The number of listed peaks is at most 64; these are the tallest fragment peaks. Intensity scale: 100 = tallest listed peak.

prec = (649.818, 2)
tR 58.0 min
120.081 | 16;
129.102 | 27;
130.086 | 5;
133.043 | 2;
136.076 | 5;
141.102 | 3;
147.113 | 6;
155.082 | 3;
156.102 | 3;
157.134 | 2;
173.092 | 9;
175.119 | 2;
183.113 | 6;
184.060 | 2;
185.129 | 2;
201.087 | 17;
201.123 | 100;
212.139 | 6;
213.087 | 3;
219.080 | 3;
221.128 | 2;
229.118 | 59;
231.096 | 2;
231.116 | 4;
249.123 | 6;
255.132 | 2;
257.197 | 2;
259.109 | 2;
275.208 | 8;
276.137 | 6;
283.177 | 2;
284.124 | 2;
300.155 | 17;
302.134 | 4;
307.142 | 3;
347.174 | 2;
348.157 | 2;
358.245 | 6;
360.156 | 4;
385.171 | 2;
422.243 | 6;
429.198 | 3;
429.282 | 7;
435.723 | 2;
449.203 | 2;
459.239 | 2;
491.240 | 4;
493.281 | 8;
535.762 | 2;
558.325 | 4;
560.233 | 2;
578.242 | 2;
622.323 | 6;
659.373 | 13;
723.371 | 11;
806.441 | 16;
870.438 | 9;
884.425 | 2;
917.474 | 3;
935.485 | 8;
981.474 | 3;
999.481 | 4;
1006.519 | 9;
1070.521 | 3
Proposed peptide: DLAEFTEAM[Oxidation]KK - almost certain, 99%
PTMs: oxidation on M9 | Chemical formula: C56H91N13O20S | Explained intensity: 87% | Protein match: Conserved domain protein (TDE_2369, Q73K53) | Neutral mass: 1297.621 Da | Order not fixed by the main ion series: D1-L2
Matched peaks: {"Imm-F": 120.081, "y1-H2O": 129.102, "y1-NH3": 130.086, "y1": 147.113, "internal LA-CO": 157.134, "internal AE-CO": 173.092, "internal LA": 185.129, "internal AE": 201.087, "a2": 201.123, "internal TE-H2O": 213.087, "internal AM[Oxidation]": 219.080, "internal FT-CO": 221.128, "b2": 229.118, "internal TE": 231.096, "internal FT": 249.123, "y2-H2O": 257.197, "y2": 275.208, "internal M[Oxidation]K": 276.137, "internal TEA-H2O": 284.124, "b3": 300.155, "internal TEA": 302.134, "internal AM[Oxidation]K": 347.174, "internal AEF": 348.157, "y3-CH4SO": 358.245, "y3": 422.243, "b4": 429.198, "y4-CH4SO": 429.282, "y7(2+)": 435.723, "internal AEFT": 449.203, "y8-H2O(2+)": 491.240, "y4": 493.281, "y9(2+)": 535.762, "y5-CH4SO": 558.325, "y5": 622.323, "y6-CH4SO": 659.373, "y6": 723.371, "y7-CH4SO": 806.441, "y7": 870.438, "y8-CH4SO": 935.485, "y8-H2O": 981.474, "y8": 999.481, "y9-CH4SO": 1006.519, "y9": 1070.521}

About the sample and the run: The specimen is from Treponema denticola ATCC 35405. Sample conditions: strain: ATCC 35405. The protein sample was treated with trypsin for digestion. Measured on Q Exactive.